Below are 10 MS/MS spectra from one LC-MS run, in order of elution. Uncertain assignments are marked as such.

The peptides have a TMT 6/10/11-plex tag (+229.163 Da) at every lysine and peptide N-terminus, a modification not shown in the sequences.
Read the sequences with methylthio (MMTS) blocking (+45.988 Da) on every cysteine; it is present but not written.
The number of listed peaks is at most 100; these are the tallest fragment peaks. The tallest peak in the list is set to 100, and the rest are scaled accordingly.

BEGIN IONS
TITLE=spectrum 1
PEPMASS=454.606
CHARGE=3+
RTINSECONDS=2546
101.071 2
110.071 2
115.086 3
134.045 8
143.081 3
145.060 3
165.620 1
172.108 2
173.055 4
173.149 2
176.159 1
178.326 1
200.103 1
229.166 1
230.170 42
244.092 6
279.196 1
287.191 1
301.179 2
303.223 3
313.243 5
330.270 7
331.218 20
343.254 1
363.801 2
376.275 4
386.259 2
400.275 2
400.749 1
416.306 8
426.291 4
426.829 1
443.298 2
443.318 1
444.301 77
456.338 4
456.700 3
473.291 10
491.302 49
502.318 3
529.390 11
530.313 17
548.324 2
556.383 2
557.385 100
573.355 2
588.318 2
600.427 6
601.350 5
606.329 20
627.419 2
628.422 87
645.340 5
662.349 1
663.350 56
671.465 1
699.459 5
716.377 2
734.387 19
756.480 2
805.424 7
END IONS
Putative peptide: TLLAAGDKD
Estimated confidence: 99%
Calculated monoisotopic mass: 1360.7968 Da | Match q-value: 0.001 | Precursor neutral mass: 1360.796 Da
Peak labels:
557.385: b3
628.422: b4
444.301: b2
663.350: y4
491.302: y2
230.170: tag ion
606.329: y3
331.218: b1
734.387: y5
530.313: internal GDK
529.390: a3
473.291: y2-H2O
416.306: a2
134.045: y1
805.424: y6
600.427: a4
244.092: internal AGD
699.459: b5
645.340: y4-H2O
601.350: internal AGDK
426.291: b2-H2O
173.055: internal GD
145.060: internal GD-CO
115.086: internal AA-CO
303.223: a1
143.081: internal AA
756.480: b6
588.318: y3-H2O
716.377: y5-H2O
671.465: a5
200.103: internal AAG

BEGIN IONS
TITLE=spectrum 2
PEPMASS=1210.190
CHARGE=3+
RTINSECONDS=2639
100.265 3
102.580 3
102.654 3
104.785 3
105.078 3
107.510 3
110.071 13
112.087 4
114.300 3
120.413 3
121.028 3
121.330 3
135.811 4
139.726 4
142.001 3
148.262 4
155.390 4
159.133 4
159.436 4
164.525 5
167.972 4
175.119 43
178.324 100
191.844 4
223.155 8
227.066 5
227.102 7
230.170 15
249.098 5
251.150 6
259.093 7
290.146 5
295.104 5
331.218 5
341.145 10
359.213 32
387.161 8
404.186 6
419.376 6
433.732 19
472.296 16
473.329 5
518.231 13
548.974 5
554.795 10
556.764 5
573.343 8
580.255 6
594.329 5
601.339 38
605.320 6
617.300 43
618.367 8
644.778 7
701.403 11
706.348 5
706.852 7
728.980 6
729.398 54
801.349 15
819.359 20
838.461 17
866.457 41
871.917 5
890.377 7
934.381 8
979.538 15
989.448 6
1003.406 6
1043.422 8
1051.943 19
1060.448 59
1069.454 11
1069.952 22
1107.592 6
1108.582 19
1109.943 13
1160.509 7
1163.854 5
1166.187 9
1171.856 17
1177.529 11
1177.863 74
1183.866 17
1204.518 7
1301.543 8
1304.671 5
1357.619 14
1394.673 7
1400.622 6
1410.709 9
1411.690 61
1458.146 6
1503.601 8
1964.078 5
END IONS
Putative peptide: ELEQHIQTSDPENFQSEERS[+79.9663]DSDVNNDR via the M+1 peak
Estimated confidence: 90%
Competing matches: ELEQHIQTSDPENFQS[+79.9663]EERSDSDVNNDR via the M+1 peak, probability 5%
The doubt is over which residue is modified.
Calculated monoisotopic mass: 3626.5597 Da | Precursor neutral mass: 3627.548 Da (M+1 peak)
Peak labels for the leading candidate:
1060.448: y18-H3PO4 2+
729.398: b4
617.300: y5
175.119: y1
866.457: b5
601.339: b3
359.213: b1
819.359: y7
433.732: b5 2+
838.461: a5
472.296: b2
801.349: y7-H2O
979.538: b6
230.170: tag ion
518.231: y4
110.071: imm. H
701.403: a4
1177.529: b18-NH3 2+
341.145: internal PEN
1410.709: b10
387.161: y3-NH3
573.343: a3
934.381: y8
223.155: internal HI-CO
259.093: internal EE
227.102: internal PE
890.377: y15-H3PO4 2+
644.778: y11-H3PO4 2+
1107.592: b7
251.150: internal HI
1003.406: y9-H3PO4
404.186: y3
580.255: y10-H3PO4 2+
331.218: a1
290.146: y2
112.087: imm. R-NH3

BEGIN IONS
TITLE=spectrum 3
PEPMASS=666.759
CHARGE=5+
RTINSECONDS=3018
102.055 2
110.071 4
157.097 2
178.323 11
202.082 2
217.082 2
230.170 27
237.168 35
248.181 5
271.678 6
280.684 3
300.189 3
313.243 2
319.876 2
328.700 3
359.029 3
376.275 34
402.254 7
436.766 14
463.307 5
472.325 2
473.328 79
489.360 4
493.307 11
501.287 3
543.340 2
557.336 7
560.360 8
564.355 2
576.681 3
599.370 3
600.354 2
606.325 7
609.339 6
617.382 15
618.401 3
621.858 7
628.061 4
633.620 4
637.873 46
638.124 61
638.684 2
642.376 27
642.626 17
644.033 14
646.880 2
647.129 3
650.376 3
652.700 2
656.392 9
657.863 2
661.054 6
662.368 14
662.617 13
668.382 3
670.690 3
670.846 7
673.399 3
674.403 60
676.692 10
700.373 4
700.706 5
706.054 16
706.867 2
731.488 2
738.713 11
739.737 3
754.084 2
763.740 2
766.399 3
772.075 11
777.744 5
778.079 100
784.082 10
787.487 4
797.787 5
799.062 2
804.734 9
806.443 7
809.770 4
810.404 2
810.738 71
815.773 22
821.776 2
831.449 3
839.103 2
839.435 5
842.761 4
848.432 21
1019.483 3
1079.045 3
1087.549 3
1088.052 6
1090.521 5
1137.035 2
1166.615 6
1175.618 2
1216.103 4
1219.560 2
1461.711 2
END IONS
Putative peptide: SKES[+79.9663]LQEAGKSDAN[+0.9840]TDLIGGSPK
Estimated confidence: 75%
Competing matches: SKES[+79.9663]LQEAGKSDANTDLIGGSPK via the M+1 peak, probability 15%
Deamidation and a 13C precursor both add about 1 Da.
Precursor neutral mass: 3328.759 Da
Peak labels for the leading candidate:
473.328: y2
810.738: b16 3+
674.403: y5
237.168: y2 2+
376.275: y1
230.170: tag ion
848.432: b17 3+
617.382: y4
436.766: b4-H3PO4 2+
493.307: b5-H3PO4 2+
738.713: b14 3+
676.692: b12 3+
656.392: y5-H2O
560.360: y3
670.846: b7 2+
621.858: b7-H3PO4 2+
606.325: b6 2+
402.254: b3 2+
557.336: b6-H3PO4 2+
1166.615: b16-H3PO4 2+
271.678: y3-H2O 2+
609.339: b10 3+
700.706: b13 3+ isotope
787.487: y6
700.373: b13 3+
300.189: y4-H2O 2+
599.370: y4-H2O
280.684: y3 2+
328.700: y5-H2O 2+
202.082: internal GGS
217.082: internal N[+0.9840]T
102.055: imm. E
600.354: y4-NH3

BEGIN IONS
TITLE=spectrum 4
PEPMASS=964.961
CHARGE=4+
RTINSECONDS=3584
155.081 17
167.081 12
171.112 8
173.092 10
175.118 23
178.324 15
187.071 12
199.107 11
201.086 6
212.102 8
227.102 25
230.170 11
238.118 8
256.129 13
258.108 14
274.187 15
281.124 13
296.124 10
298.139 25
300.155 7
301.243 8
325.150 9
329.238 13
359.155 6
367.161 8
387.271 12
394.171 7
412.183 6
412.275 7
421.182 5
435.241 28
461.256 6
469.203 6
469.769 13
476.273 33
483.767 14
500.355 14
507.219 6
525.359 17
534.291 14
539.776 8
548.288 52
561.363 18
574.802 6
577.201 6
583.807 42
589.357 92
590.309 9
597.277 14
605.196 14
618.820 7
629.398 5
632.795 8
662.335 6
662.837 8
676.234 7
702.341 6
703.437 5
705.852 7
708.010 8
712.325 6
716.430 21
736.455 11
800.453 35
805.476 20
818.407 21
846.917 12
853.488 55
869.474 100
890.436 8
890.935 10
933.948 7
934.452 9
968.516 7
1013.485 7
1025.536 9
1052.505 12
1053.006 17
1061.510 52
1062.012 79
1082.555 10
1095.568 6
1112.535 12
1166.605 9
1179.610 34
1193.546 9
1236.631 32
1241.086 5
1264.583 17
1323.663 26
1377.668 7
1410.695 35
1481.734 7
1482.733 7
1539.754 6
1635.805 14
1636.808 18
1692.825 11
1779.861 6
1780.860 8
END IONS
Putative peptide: VM[+15.9949]LPNS[+79.9663]PEALGQATPGTSSGPGASSGPGGDHSELIVR via the M+1 peak
Estimated confidence: 80%
Competing matches: VM[+15.9949]LPNS[+79.9663]PEALGQ[+0.9840]ATPGTSSGPGASSGPGGDHSELIVR, probability 20%
Deamidation and a 13C precursor both add about 1 Da.
Precursor neutral mass: 3855.815 Da (M+1 peak)
Peak labels for the leading candidate:
869.474: b6-H3PO4
589.357: b3
1062.012: y23 2+ isotope
853.488: y7
1061.510: y23 2+
1410.695: y14
800.453: b5
1179.610: y11
476.273: b2
1236.631: y12
1323.663: y13
227.102: internal PE
298.139: internal PEA
175.118: y1
716.430: y6
818.407: y17 2+
561.363: a3
1636.808: y17 isotope
1053.006: y23-NH3 2+
1264.583: b9
525.359: b3-CH4SO
155.081: internal PG
274.187: y2
605.196: internal PNS[+79.9663]PE
500.355: y4
1635.805: y17
329.238: b1
256.129: internal TPG
846.917: y18 2+
1052.505: y23-H2O 2+
387.271: y3
736.455: b5-CH4SO
1692.825: y18
199.107: internal TP
230.170: tag ion
890.935: y19 2+ isotope
173.092: internal AT
1082.555: y10
934.452: y20 2+ isotope
1025.536: y9
1166.605: b9-H3PO4
1193.546: b8
590.309: y11 2+
708.010: y23 3+
171.112: internal LG
890.436: y19 2+
1780.860: y19 isotope
662.837: y13 2+ isotope
212.102: internal PN
301.243: a1
238.118: internal TPG-H2O
1482.733: y15 isotope
412.275: b2-CH4SO
705.852: y14 2+
1377.668: b10
933.948: y20 2+
968.516: y8
1481.734: y15
618.820: y12 2+
676.234: internal PNS[+79.9663]PEA
201.086: internal EA
1095.568: b8-H3PO4
662.335: y13 2+
1779.861: y19
629.398: y5

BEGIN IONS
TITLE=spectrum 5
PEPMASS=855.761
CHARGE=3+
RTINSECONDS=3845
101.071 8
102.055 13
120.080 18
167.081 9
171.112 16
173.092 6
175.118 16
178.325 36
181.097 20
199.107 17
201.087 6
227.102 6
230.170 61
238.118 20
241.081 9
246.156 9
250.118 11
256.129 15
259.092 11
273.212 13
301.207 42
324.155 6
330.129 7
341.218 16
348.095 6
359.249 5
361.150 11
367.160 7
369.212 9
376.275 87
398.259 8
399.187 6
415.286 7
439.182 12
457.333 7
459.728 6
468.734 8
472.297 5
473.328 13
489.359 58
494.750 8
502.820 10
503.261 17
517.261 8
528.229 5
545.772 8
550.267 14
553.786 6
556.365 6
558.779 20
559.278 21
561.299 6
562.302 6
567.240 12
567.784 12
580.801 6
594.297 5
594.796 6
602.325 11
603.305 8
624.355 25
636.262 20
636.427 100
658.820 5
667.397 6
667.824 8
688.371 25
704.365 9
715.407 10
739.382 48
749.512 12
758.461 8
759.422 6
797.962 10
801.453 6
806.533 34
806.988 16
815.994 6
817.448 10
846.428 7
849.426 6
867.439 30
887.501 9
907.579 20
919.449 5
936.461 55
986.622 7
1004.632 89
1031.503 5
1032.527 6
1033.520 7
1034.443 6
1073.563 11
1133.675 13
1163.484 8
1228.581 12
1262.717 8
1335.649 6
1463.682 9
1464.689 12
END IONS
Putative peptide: APPEDQS[+79.9663]PTAEEPTGIFLK
Estimated confidence: 99%
Calculated monoisotopic mass: 2564.2817 Da | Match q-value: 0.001 | Precursor neutral mass: 2564.261 Da
Peak labels:
636.427: y3
1004.632: y7
376.275: y1
230.170: tag ion
489.359: y2
936.461: b7-H3PO4
739.382: b5
301.207: b1
806.533: y5
867.439: b6
624.355: b4
907.579: y6
181.097: internal PT-H2O
238.118: internal PTG-H2O
120.080: imm. F
199.107: internal PT
171.112: internal GI
256.129: internal PTG
102.055: imm. E
1133.675: y8
273.212: a1
439.182: internal PPED
1464.689: b12-H3PO4 isotope
567.240: internal PPEDQ
749.512: y4
259.092: internal EE
502.820: y7 2+
369.212: internal PTGI
1463.682: b12-H3PO4
241.081: internal EE-H2O
398.259: b2
1262.717: y9
101.071: imm. Q
330.129: internal AEE
1033.520: b8-H3PO4
986.622: y7-H2O
201.087: internal AE
399.187: internal PTAE
1034.443: b7
227.102: internal PE
173.092: internal TA
324.155: internal PPE
849.426: b6-H2O
528.229: internal PTAEE
359.249: y1-NH3

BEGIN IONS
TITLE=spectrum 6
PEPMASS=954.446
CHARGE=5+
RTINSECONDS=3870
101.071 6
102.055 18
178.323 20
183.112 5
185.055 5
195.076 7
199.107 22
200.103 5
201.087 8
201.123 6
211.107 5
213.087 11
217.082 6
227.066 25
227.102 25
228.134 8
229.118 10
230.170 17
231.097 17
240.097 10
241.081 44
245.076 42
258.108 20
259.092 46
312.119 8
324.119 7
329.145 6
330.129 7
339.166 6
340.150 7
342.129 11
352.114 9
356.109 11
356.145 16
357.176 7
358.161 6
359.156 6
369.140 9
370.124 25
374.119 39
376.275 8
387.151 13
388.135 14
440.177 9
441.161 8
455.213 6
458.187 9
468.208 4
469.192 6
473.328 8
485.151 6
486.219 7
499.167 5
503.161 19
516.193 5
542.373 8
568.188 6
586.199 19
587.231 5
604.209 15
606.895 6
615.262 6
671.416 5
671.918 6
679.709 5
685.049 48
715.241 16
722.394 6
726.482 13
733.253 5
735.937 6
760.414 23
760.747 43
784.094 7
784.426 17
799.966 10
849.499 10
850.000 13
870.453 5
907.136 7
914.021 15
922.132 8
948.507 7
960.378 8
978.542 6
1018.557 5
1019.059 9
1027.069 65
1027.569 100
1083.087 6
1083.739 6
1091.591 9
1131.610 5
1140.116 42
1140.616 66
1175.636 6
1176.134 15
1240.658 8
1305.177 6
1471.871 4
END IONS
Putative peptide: TEQVEEQY[+79.9663]EEEEEAQEEEVQEEAPEPEEKPRPK
Estimated confidence: 45%
Competing matches: T[+79.9663]EQVEEQYEEEEEAQEEEVQEEAPEPEEKPRPK, probability 10%
The doubt is over which residue is modified.
Precursor neutral mass: 4767.194 Da
Peak labels for the leading candidate:
102.055: imm. E
784.426: y16 3+ isotope
230.170: tag ion
1176.134: y16 2+ isotope
726.482: y4
542.373: y5 2+
473.328: y2
376.275: y1
784.094: y16 3+
1083.739: y5
1175.636: y16 2+
671.918: y7 2+ isotope
101.071: imm. Q
606.895: y6 2+
671.416: y7 2+

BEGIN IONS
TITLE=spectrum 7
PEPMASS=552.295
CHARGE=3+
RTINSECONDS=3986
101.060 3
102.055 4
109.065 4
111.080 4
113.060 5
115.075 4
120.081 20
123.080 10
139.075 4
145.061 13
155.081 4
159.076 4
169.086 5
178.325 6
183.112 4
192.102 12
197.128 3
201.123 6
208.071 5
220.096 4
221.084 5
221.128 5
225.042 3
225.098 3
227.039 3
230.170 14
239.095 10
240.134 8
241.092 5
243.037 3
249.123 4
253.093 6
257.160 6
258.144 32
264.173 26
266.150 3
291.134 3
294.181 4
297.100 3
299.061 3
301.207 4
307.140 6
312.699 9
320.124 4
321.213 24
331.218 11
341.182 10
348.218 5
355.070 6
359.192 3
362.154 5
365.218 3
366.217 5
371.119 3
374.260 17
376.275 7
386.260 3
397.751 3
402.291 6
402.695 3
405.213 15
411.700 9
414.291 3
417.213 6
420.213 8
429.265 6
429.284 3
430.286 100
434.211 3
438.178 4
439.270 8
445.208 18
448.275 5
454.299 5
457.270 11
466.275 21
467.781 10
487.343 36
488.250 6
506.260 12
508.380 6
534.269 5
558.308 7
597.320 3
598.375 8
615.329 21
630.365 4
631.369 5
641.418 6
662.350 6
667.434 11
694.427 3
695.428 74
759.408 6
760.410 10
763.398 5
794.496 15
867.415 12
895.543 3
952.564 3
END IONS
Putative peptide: TVPPAVTGVTFLS[+79.9663]G
Estimated confidence: 99%
Calculated monoisotopic mass: 1653.8582 Da | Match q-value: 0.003 | Precursor neutral mass: 1653.863 Da
Peak labels:
430.286: b2
695.428: b5
258.144: y3-H3PO4
120.081: imm. F
405.213: y4-H3PO4
794.496: b6
230.170: tag ion
145.061: y2-H3PO4
506.260: y5-H3PO4
667.434: a5
331.218: b1
662.350: y7-H3PO4
402.291: a2
763.398: y8-H3PO4
294.181: internal VPP
266.150: internal PPA
952.564: b8
243.037: y2
365.218: internal VPPA
895.543: b7
359.192: internal TGVT

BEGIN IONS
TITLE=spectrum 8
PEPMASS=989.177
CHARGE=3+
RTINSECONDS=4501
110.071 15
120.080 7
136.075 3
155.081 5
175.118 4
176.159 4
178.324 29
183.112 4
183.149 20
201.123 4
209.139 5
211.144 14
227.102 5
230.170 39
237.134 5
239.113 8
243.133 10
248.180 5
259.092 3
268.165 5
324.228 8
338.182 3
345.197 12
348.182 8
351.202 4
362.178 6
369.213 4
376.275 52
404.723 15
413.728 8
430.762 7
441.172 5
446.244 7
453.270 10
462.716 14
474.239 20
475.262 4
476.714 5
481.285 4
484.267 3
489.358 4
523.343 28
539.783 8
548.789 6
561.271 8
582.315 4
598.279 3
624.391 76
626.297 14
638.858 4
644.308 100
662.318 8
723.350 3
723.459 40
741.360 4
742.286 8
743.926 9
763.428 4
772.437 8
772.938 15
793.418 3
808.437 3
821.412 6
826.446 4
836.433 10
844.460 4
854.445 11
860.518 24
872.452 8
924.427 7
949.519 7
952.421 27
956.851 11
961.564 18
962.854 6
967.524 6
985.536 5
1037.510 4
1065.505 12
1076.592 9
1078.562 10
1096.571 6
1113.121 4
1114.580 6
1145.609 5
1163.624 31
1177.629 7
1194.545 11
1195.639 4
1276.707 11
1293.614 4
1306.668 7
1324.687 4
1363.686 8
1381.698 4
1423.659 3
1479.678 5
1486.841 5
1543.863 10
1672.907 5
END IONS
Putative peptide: DQ[+0.9840]S[+79.9663]TPIIEVEGPLLSDTHVTFK
Estimated confidence: 90%
Calculated monoisotopic mass: 2964.5139 Da | Precursor neutral mass: 2964.509 Da
Peak labels:
644.308: b4-H3PO4
624.391: y3
376.275: y1
723.459: y4
230.170: tag ion
1163.624: y8
523.343: y2
952.421: b6
860.518: y5
474.239: b2
183.149: internal PI-CO
961.564: y6
110.071: imm. H
211.144: internal PI
345.197: b1
1065.505: b7
1194.545: b8
1276.707: y9
854.445: b6-H3PO4
1543.863: y12
453.270: internal PIIE
243.133: internal IE
1076.592: y7
743.926: y11 2+
239.113: internal TH
742.286: b4
772.437: y12 2+
324.228: internal PII
446.244: a2
430.762: y5 2+
120.080: imm. F
924.427: a6
967.524: b7-H3PO4
1096.571: b8-H3PO4
441.172: internal SDTH
1486.841: y11
155.081: internal GP
237.134: internal HV
1672.907: y13
268.165: internal GPL
1145.609: y8-H2O
1479.678: b11
209.139: internal HV-CO
183.112: internal LS-H2O
1324.687: b10-H3PO4
582.315: y8 2+
1293.614: b9
201.123: internal LS
638.858: y9 2+
741.360: b5-H3PO4
1195.639: b9-H3PO4
1381.698: b11-H3PO4
763.428: y12-H2O 2+
481.285: y6 2+
1037.510: a7
338.182: internal THV

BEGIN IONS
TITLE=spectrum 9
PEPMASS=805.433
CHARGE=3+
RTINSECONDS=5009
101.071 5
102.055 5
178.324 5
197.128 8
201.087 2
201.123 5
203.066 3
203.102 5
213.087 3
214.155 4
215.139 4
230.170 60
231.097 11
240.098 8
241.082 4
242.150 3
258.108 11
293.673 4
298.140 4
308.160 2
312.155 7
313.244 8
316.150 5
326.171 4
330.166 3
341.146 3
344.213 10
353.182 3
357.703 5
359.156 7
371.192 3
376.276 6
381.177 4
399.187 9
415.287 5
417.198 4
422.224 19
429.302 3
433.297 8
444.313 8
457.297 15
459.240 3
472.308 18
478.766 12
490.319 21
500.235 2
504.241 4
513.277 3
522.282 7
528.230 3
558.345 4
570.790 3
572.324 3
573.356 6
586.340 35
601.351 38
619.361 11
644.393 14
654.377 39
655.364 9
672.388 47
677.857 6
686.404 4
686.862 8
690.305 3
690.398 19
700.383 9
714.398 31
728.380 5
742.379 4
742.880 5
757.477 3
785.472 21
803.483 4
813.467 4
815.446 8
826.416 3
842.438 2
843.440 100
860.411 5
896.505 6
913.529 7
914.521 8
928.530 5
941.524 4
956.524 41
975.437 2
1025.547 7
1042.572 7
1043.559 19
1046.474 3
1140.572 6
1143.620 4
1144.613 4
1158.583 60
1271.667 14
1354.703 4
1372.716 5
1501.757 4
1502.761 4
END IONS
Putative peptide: NLQ[-17.0265]QEISDLTEQIAEGGK
Estimated confidence: 35%
Competing matches: NLQQ[-17.0265]EISDLTEQIAEGGK, probability 35%
The doubt is over which residue is modified.
Precursor neutral mass: 2413.277 Da
Peak labels for the leading candidate:
230.170: tag ion
672.388: y5-H2O
601.351: y4-H2O
785.472: y6-H2O
490.319: y3
690.398: y5
1043.559: y8-NH3
472.308: y3-H2O
457.297: b2
619.361: y4
258.108: internal AEG
344.213: b1
240.098: internal AEG-H2O
433.297: y2
914.521: y7-NH3
686.862: y11-NH3 2+
913.529: y7-H2O
1025.547: b7
522.282: y8-NH3 2+
1042.572: y8-H2O
312.155: internal EIS-H2O
359.156: internal TEQ
376.276: y1
1140.572: b8
102.055: imm. E
101.071: imm. Q
316.150: internal ISD
1372.716: y11-NH3
415.287: y2-H2O
417.198: internal SDLT
803.483: y6
1354.703: b10
1144.613: y9-NH3
298.140: internal ISD-H2O
1143.620: y9-H2O
429.302: a2
330.166: internal EIS
371.192: internal QEI
353.182: internal LQ[-17.0265]Q
341.146: internal TEQ-H2O

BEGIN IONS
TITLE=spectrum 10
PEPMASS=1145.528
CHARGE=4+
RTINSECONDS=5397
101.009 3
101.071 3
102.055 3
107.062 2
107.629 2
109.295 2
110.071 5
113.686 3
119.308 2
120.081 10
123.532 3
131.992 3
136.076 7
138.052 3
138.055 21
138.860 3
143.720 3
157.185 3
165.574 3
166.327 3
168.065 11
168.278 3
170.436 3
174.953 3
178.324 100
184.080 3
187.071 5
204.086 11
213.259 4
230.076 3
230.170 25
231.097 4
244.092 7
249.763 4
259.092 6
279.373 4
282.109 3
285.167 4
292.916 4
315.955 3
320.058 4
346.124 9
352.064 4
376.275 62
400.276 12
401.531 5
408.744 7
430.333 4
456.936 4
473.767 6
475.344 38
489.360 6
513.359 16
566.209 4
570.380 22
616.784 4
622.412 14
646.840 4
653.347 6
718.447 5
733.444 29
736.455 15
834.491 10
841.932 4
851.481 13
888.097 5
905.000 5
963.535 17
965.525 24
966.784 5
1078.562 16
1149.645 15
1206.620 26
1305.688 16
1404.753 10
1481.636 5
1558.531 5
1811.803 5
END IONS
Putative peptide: GILGYTEDQVVS[+79.9663]CDFNSN[+0.9840]SHSSTFDAGAGIALNDNFVK via the M+1 peak
Estimated confidence: 15%
Competing matches: GILGYTEDQVVS[+79.9663]CDFN[+0.9840]SNSHSSTFDAGAGIALNDNFVK via the M+1 peak, probability 15%; GILGYTEDQVVSCDFNSNSHSS[+79.9663]TFDAGAGIALNDNFVK via the M+2 peak, probability 10%; GILGYTEDQVVSCDFNSNSHS[+79.9663]STFDAGAGIALNDNFVK via the M+2 peak, probability 10%
Precursor neutral mass: 4578.083 Da (M+1 peak)
Peak labels for the leading candidate:
376.275: y1
475.344: y2
733.444: b5
1206.620: b9
230.170: tag ion
965.525: y6
570.380: b4
963.535: b7
1305.688: b10
1078.562: b8
513.359: b3
1149.645: y8
736.455: y4
622.412: y3
851.481: y5
400.276: b2
120.081: imm. F
834.491: b6
1404.753: b11
346.124: internal TED
136.076: imm. Y
244.092: internal DQ
187.071: internal DA
718.447: y4-H2O
1481.636: b25-H3PO4 2+
110.071: imm. H
231.097: internal TE
230.076: internal ND
101.071: imm. Q
102.055: imm. E

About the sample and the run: Origin (species): Mus musculus. Sample details: strain: C57BL/6J; material: quadriceps muscle; extract: TiO2 phosphopeptide enrichment (acetyl-lysine flow-through); sex: female; mixed groups: young, aged, aged + Corylin, pooled reference. Proteins were proteolysed with trypsin. Source instrument: Orbitrap Fusion Lumos.